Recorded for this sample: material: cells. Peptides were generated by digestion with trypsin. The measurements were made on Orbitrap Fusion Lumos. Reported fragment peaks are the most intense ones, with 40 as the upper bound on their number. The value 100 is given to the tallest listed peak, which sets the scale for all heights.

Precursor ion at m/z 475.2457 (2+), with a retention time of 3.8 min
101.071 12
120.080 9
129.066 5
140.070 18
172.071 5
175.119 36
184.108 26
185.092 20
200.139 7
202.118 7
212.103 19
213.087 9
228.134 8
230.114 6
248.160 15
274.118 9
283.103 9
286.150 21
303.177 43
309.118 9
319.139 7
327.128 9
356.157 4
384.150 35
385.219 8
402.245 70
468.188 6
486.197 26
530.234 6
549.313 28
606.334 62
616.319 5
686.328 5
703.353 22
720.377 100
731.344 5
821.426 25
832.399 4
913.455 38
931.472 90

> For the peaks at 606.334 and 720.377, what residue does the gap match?
Here the gap is 114.043, a match for asparagine (N) with its residue mass of 114.043.

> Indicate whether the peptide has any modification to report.
No.

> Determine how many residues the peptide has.
Residues: 8.

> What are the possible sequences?
QTNGFVQR (confident)

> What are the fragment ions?
* 101.071 = a1
* 120.080 = imm F
* 172.071 = int(NG)
* 175.119 = y1
* 200.139 = int(VQ-28)
* 202.118 = a2
* 212.103 = b2-18
* 213.087 = b2-17
* 228.134 = int(VQ)
* 230.114 = b2
* 286.150 = y2-17
* 303.177 = y2
* 319.139 = int(NGF)
* 327.128 = b3-17
* 384.150 = b4-17
* 385.219 = y3-17
* 402.245 = y3
* 530.234 = b5-18
* 549.313 = y4
* 606.334 = y5
* 703.353 = y6-17
* 720.377 = y6
* 821.426 = y7

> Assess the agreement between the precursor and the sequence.
Expected m/z 475.2461; deviation -0.9 ppm.